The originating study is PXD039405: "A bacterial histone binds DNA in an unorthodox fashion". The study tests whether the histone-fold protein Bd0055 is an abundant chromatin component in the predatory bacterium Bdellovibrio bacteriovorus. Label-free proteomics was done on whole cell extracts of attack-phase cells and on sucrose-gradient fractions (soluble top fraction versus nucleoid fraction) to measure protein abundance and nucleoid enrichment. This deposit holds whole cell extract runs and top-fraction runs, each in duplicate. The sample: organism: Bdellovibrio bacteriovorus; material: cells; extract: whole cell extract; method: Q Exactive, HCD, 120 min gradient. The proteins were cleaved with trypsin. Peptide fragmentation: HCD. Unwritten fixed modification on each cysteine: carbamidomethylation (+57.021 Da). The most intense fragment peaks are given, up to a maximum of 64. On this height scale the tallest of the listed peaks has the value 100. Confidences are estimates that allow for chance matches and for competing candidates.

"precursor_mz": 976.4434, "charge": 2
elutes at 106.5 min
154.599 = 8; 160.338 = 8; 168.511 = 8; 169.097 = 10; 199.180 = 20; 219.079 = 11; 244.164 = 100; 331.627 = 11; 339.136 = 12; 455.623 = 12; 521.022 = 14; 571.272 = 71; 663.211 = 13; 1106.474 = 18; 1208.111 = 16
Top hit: LLAGASWM[+15.9949]AEYGDPDDPK 60%
Assignments:
- a_2+, 199.180
- int M[+15.9949]A, 219.079
- y_2+, 244.164
- y_5+, 571.272
- y_10+, 1106.474